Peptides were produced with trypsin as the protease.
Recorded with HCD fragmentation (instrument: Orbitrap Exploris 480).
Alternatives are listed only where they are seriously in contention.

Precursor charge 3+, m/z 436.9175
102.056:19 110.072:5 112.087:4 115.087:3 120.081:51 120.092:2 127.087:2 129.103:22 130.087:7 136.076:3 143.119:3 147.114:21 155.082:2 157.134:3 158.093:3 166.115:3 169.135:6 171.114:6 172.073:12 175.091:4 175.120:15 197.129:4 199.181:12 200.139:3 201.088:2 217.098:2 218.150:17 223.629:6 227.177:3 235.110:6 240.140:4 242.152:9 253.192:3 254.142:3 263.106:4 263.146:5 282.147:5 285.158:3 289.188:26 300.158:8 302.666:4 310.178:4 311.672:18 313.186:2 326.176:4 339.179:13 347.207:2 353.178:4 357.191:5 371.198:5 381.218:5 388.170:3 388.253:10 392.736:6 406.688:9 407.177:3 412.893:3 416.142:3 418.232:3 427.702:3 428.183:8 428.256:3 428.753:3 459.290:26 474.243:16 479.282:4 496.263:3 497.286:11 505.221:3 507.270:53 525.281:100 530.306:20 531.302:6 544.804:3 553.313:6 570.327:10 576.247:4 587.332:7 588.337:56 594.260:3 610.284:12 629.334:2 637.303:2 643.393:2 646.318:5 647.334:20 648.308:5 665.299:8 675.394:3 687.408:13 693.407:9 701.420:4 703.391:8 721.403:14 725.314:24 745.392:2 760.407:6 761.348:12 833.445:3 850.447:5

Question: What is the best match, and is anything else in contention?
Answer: EARPAPVEAVAAK (confidence 99%)

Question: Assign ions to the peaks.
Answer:
ion	m/z
a1	102.056
imm R-NH3	112.087
y1-H2O	129.103
y1-NH3	130.087
internal AV-CO	143.119
y1	147.114
internal PV-CO	169.135
internal AV	171.114
internal PV	197.129
y2-H2O	200.139
b2	201.088
y2	218.150
internal AVA	242.152
b5-H2O^2	254.142
b5^2	263.146
internal VEA-H2O	282.147
y3	289.188
internal VEA	300.158
b6-H2O^2	302.666
b6^2	311.672
internal AVAA	313.186
b3-H2O	339.179
b3	357.191
internal EAVA	371.198
y4	388.253
y8^2	392.736
y9^2	428.256
y5	459.290
a5	497.286
b5-H2O	507.270
b5	525.281
y6-H2O	570.327
y6	588.337
y7	687.408
a7	693.407
b7-H2O	703.391
b7	721.403
b8	850.447

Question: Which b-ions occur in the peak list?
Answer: b2, b3, b5, b6, b7 and b8.